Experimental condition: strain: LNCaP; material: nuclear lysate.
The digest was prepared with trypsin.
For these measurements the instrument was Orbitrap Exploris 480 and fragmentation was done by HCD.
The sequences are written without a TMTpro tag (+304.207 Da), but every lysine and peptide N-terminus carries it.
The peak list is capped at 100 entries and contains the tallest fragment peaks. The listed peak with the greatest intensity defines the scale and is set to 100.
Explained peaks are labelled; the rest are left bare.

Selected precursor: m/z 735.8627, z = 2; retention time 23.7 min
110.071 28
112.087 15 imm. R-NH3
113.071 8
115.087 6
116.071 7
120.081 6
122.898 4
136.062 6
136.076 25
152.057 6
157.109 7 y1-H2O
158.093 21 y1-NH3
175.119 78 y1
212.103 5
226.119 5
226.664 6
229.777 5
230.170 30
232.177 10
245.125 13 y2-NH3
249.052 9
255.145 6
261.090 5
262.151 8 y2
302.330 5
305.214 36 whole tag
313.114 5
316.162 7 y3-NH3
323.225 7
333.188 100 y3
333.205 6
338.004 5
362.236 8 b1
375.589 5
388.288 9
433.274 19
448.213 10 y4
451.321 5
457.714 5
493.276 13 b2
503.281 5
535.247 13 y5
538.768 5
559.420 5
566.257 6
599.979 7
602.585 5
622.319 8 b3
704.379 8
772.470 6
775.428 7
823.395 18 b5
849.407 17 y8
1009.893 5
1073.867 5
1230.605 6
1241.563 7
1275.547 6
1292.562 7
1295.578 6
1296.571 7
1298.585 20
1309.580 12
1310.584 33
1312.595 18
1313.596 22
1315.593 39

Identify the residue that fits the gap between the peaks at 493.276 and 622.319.
For a gap of 129.043, the match is glutamate (E), with residue mass 129.043.

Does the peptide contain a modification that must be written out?
No modifications to list.

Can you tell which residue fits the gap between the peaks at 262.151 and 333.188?
Here the gap is 71.037, a match for alanine (A) with its residue mass of 71.037.

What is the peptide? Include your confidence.
GMENSISDASR - 99%

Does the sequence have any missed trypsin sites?
Zero missed sites.

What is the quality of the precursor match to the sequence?
Calculation gives m/z 735.8625, hence an error of +0.2 ppm.